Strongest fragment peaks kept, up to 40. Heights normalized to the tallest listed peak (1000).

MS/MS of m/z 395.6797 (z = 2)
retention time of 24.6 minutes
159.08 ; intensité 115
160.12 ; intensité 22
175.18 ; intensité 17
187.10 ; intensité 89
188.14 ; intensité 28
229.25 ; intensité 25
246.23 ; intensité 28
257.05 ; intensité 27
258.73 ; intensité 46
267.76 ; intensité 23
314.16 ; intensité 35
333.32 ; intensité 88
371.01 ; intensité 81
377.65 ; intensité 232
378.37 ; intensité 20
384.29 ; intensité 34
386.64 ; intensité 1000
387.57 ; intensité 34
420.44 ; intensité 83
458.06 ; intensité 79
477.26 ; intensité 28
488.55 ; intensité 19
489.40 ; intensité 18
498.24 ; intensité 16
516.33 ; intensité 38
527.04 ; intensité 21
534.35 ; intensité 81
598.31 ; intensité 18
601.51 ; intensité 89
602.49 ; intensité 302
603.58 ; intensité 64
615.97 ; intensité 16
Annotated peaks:
175.18 y1 +R
246.23 y2 +A
333.32 y3 +S
420.44 y4 +S
477.26 y5 +G
534.35 y6 +G
267.76 y6²⁺
257.05 b2 +C[Pyro-carbamidomethyl]L
314.16 b3 +G
371.01 b4 +G
458.06 b5 +S
516.33 y6-H2O
598.31 b7-H2O
386.64 p-H2O²⁺
Peptide: C[Pyro-carbamidomethyl]LGGSSAR - moderate
Measured neutral mass: 789.345 Da

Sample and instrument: The sample under study is from Verticillium longisporum. Conditions of this sample: strain: Vl43; material: culture supernatant (exoproteome); medium: simulated xylem medium; time: 4 days in test medium after 4 days pre-culture. The proteins had been digested by trypsin. These are CID spectra acquired on LTQ Orbitrap Velos. Fragment masses are of low resolution, good to about 0.5 m/z.